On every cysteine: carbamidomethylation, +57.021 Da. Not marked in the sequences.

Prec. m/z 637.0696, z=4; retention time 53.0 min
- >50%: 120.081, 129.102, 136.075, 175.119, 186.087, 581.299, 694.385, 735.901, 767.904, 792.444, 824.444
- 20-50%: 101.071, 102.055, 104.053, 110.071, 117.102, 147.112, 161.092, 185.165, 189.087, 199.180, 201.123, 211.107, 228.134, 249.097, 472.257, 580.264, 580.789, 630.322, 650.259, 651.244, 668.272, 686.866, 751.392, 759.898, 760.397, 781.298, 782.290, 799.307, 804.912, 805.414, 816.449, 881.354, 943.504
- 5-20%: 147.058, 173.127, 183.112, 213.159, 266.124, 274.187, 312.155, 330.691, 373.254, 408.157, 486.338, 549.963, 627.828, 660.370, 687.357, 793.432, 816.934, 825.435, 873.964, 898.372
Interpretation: QHSNSNMVIM(+15.99)LIGNKSDLESRR
Match probability: 90%
Other contenders: -
Chemical formula: C103H177N35O36S2 | Calculated monoisotopic mass: 2544.2537 Da | Matched intensity: 48% | Source protein: Ras-related protein Rab-2A (RAB2A, P61019) | Position in protein: 106-127 | Taxon: Homo sapiens | Stretches of unproven order: Q1-H2, S3-N6, G13-D17, L18-R21
Peak identities:
| m/z | ion |
|---|---|
| 175.12 | y1 |
| 660.37 | y5 |
| 330.69 | y5(2+) |
| 581.30 | y10(2+) |
| 694.39 | y12(2+) |
| 767.90 | y13(2+) |
| 824.44 | y14(2+) |
| 549.96 | y14(3+) |
| 873.96 | y15(2+) |
| 266.12 | b2 |
| 668.27 | b6 |
| 799.31 | b7 |
| 898.37 | b8 |
| 735.90 | y13-64(2+) |
| 792.44 | y14-64(2+) |
| 249.10 | b2-17 |
| 650.26 | b6-18 |
| 651.24 | b6-17 |
| 781.30 | b7-18 |
| 782.29 | b7-17 |
| 881.35 | b8-17 |
| 101.07 | a1 |
| 102.06 | imm E |
| 104.05 | imm M |
| 110.07 | imm H |

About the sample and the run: organism=Homo sapiens. The sample: material: ejaculated spermatozoa. Proteins were digested with trypsin. MS/MS fragmentation: HCD.